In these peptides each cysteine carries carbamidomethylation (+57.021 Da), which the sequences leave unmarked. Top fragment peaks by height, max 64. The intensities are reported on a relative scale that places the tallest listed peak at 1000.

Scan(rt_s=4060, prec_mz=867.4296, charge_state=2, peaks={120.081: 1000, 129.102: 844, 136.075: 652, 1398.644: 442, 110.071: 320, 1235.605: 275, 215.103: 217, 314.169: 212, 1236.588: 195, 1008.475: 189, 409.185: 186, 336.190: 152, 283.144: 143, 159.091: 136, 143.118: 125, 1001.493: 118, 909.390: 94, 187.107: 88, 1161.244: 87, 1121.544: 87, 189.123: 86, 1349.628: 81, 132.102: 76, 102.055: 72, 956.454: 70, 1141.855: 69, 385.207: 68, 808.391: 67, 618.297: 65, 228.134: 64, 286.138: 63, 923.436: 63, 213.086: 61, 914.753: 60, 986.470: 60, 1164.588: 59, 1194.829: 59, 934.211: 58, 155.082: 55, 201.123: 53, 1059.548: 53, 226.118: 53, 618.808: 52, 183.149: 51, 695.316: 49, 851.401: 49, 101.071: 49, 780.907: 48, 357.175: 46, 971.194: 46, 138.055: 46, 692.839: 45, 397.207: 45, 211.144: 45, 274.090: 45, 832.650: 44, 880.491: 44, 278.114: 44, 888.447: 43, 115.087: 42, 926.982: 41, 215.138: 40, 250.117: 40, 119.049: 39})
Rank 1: VDVAADNSHVLNYFGL - confident
Precursor mass error: +1.5 ppm
Share of listed intensity explained: 55%
Cleavages seen: 10 of 15
Protein's organism: Mus musculus
Observed mass: 1732.845 Da
Annotated peaks: 132.102 y1 | 189.123 y2 | 336.190 y3 | 1349.628 y12 | 215.103 b2 | 314.169 b3 | 385.207 b4 | 909.390 b9 | 1008.475 b10 | 1121.544 b11 | 1235.605 b12 | 618.297 b12^2 | 1398.644 b13 | 187.107 a2 | 228.134 int LN | 250.117 int NY-CO | 278.114 int NY | 286.138 int DVA | 357.175 int DVAA | 110.071 imm H | 120.081 imm F | 136.075 imm Y

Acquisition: Sample organism: Mus musculus. No protease step here; the peptides were measured undigested. Mass spectrometer: Q Exactive.